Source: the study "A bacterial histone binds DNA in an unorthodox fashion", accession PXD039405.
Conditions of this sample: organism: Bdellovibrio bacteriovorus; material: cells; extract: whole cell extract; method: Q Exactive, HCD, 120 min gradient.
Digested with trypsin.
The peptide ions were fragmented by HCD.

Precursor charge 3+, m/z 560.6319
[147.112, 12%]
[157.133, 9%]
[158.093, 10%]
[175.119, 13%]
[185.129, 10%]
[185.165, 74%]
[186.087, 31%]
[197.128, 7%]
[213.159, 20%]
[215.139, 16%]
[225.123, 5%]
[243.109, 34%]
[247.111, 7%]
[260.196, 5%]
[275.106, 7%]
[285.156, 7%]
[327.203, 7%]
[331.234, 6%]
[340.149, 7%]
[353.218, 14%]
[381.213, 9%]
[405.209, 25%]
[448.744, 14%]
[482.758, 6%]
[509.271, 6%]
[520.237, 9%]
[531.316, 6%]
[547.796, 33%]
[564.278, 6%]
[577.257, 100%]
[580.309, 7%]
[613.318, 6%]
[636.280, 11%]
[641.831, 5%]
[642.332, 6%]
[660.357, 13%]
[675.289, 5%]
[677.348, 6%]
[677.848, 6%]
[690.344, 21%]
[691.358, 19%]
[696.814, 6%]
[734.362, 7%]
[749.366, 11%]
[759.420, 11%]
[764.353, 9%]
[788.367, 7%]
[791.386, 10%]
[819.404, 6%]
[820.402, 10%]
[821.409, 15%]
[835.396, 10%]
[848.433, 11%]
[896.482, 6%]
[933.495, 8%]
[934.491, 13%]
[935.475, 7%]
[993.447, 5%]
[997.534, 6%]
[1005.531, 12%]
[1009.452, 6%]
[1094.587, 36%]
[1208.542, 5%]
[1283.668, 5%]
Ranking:
  LVNAGMPTHVEAEALK (prob. 99%)
Theoretical neutral mass: 1678.8712 Da
Precursor mass error: +1.6 ppm
Share of listed intensity explained: 40%
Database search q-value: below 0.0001
From protein: Lon protease 2 (lon2, Q6MGP8)
Residues: 263-278
Order not fixed by the main ion series: L1-V2, A12-E13
Fragment matches: 147.112 is y(1) | 185.165 is a(2) | 213.159 is b(2) | 243.109 is NAG internal | 260.196 is y(2) | 285.156 is VNA internal | 327.203 is b(3) | 331.234 is y(3) | 381.213 is b(4)-NH3 | 448.744 is y(8)++ | 531.316 is y(5) | 547.796 is y(10)++ | 564.278 is PTHVE internal | 613.318 is y(11)++ | 641.831 is y(12)++ | 642.332 is y(12)++ iso1 | 660.357 is y(6) | 677.348 is y(13)++ | 677.848 is y(13)++ iso1 | 734.362 is y(14)++ | 759.420 is y(7) | 896.482 is y(8) | 997.534 is y(9) | 1094.587 is y(10)